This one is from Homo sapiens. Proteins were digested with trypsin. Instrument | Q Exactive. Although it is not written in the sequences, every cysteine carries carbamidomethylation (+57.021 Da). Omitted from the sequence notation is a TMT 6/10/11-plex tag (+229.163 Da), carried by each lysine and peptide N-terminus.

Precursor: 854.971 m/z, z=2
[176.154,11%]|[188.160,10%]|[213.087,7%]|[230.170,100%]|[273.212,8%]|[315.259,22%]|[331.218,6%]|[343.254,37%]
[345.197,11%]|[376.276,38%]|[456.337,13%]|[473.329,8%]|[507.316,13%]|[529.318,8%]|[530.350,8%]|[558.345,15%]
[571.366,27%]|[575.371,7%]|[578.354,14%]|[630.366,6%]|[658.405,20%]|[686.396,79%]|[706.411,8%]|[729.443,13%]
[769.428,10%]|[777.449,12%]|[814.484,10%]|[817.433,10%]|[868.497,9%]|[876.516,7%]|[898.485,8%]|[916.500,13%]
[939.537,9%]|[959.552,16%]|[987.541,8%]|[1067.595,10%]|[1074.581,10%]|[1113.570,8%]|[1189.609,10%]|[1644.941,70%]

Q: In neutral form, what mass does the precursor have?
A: The neutral mass is 1707.927 Da, from (m/z − 1.00728) × 2.

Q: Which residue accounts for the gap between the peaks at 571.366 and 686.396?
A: Spacing 115.030 -> aspartate (D), residue mass 115.027.

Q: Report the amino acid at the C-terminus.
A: Lysine, symbol K.

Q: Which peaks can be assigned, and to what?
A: 376.276 -> y1, 507.316 -> y2, 578.354 -> y3, 706.411 -> y4, 777.449 -> y5, 876.516 -> y6, 343.254 -> b1, 456.337 -> b2, 571.366 -> b3, 686.396 -> b4, 959.552 -> y7-CH4SO, 1074.581 -> y8-CH4SO, 1189.609 -> y9-CH4SO, 769.428 -> b5-CH4SO, 868.497 -> b6-CH4SO, 939.537 -> b7-CH4SO, 1067.595 -> b8-CH4SO, 315.259 -> a1, 230.170 -> intact tag

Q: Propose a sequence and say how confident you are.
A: LIDDM[Oxidation]VAQAMK [0.99]

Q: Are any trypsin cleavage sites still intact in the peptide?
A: There are none.

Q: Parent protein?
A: Isocitrate dehydrogenase [NADP] cytoplasmic (IDH1, O75874), residues 250 to 260.

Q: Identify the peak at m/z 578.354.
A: That peak, m/z 578.354, is y3: the last 3 residues (AMK), charge 1+.